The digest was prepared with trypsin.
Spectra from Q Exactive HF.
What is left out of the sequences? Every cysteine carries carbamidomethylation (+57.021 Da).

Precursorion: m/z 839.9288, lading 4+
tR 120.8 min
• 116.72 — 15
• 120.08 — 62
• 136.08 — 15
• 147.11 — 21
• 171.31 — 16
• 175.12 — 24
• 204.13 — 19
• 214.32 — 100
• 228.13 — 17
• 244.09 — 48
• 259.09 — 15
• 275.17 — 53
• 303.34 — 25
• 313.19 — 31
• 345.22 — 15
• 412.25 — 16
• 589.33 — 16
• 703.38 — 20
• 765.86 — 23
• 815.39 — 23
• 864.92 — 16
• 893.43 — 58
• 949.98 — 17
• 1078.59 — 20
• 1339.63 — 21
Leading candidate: no confident match